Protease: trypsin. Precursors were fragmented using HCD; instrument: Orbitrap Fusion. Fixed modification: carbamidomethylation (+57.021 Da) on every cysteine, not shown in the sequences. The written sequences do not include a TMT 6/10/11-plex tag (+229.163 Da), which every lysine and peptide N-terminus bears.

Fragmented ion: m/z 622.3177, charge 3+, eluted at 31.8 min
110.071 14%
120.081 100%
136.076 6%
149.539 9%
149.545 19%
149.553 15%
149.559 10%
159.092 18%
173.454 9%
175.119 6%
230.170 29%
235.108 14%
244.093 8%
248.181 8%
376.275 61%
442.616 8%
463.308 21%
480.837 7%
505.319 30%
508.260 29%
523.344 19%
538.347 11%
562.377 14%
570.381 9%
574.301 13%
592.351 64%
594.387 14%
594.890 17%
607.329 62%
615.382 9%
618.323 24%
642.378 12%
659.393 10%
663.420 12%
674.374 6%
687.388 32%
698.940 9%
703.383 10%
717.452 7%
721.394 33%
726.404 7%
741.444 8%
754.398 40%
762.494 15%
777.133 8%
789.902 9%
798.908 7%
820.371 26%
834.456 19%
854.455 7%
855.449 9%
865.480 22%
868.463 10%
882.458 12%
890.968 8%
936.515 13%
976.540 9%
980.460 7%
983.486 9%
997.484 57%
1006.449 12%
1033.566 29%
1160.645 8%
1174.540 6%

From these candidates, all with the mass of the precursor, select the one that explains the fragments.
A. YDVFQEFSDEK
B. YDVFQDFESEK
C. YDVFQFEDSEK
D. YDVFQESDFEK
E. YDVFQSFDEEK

B - YDVFQDFESEK.

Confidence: very high, 99%
Peak annotations: imm. F = 120.081 | y3 = 592.351 | b3 = 607.329 | y1 = 376.275 | b6 = 997.484 | b4 = 754.398 | y4 = 721.394 | y2 = 505.319 | intact tag = 230.170 | b2 = 508.260 | b5 = 882.458 | y5 = 868.463 | y4-H2O = 703.383 | y6 = 983.486 | int. QD = 244.093 | b6-NH3 = 980.460 | a4 = 726.404 | imm. Y = 136.076